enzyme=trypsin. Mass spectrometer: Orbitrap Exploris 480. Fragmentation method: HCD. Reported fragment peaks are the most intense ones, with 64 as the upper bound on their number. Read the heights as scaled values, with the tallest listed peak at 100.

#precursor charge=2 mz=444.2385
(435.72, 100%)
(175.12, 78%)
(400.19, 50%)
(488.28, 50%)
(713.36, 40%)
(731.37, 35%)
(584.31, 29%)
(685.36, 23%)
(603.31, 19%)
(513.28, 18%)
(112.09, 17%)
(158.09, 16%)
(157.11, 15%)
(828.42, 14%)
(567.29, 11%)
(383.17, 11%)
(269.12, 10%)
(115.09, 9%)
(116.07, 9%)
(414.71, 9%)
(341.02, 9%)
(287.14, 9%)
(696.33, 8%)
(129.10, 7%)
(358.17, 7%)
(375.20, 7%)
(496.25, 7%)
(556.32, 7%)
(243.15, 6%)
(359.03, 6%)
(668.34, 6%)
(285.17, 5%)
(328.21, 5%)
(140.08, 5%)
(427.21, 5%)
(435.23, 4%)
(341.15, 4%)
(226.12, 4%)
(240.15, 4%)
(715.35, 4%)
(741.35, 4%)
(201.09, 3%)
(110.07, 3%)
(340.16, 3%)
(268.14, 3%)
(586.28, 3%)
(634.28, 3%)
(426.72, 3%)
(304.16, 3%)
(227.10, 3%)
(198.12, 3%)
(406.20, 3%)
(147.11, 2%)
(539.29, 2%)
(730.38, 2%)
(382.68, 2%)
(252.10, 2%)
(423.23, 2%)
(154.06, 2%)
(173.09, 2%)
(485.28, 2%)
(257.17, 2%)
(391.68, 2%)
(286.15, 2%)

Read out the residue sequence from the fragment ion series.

Given a precursor m/z of 444.2385 and a charge of 2+, the neutral mass equals 886.462 Da.

y series, read from the C-terminus, starting from water plus a proton (19.018):
y1 175.12: +156.10 = R
y2 304.16: +129.04 = E
y3 375.20: +71.04 = A
y4 488.28: +113.08 = L/I
y5 603.31: +115.03 = D
y6 731.37: +128.06 = Q
Last y -> MH+ (whole peptide): 156.10 = R

b ladder (N-terminus first), start = proton (1.007):
b2 285.17: +284.16 = a gap consistent with Q + R
b3 400.19: +115.02 = D
b4 513.28: +113.09 = L/I
b5 584.31: +71.03 = A
b6 713.36: +129.05 = E
From the last b ion to the whole peptide (MH+ - H2O): 156.10 = R

RQDIAER is the matched peptide, and its calculated mass is 886.462 Da. Telling L from I takes more than these masses.

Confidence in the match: 99%
Ion assignments:
  435.72 p-NH3++
  175.12 y(1)
  400.19 b(3)
  488.28 y(4)
  713.36 b(6)
  731.37 y(6)
  584.31 b(5)
  685.36 a(6)
  603.31 y(5)
  513.28 b(4)
  112.09 imm(R-NH3)
  158.09 y(1)-NH3
  157.11 y(1)-H2O
  567.29 b(5)-NH3
  383.17 b(3)-NH3
  287.14 y(2)-NH3
  696.33 b(6)-NH3
  358.17 y(3)-NH3
  375.20 y(3)
  496.25 b(4)-NH3
  556.32 a(5)
  285.17 b(2)
  435.23 p-H2O++
  201.09 internal AE
  268.14 b(2)-NH3
  586.28 y(5)-NH3
  304.16 y(2)
  173.09 internal AE-CO
  485.28 a(4)
  257.17 a(2)
  286.15 y(2)-H2O